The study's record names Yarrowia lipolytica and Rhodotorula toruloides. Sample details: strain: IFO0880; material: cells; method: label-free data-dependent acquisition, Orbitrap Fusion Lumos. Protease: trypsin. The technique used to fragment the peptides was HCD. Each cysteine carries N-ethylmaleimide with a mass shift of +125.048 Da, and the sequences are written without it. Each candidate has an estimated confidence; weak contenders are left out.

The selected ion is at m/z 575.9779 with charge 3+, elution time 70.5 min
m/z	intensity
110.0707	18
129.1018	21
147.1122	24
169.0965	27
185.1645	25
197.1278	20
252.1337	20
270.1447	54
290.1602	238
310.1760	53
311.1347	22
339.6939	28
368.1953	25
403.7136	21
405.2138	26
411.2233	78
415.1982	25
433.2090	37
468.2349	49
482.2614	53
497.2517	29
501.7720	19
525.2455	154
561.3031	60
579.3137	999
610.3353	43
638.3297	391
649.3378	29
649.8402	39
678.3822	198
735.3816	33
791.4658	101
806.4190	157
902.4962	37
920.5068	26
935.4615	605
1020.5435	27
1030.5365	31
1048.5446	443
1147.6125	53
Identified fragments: 110.0707 = imm H, 129.1018 = y1-H2O, 147.1122 = y1, 169.0965 = PA internal, 197.1278 = VP internal, 252.1337 = PAT-H2O internal, 270.1447 = PAT internal, 290.1602 = y5++, 310.1760 = y2, 339.6939 = y6++, 368.1953 = b6++, 403.7136 = b7++, 411.2233 = y3, 433.2090 = PATY internal, 468.2349 = b8++, 482.2614 = y4, 497.2517 = a4, 525.2455 = b4, 561.3031 = y5-H2O, 579.3137 = y5, 610.3353 = a5, 638.3297 = b5, 678.3822 = y6, 735.3816 = b6, 791.4658 = y7, 806.4190 = b7, 902.4962 = y8-H2O, 920.5068 = y8, 935.4615 = b8, 1030.5365 = b9-H2O, 1048.5446 = b9, 1147.6125 = b10
Best candidate: (-18.01)-EYLHLPAEIVPATYK
Certainty: 75%
Next best: another sequence or form (prob. 25%)
Precursor neutral mass: 1724.912 Da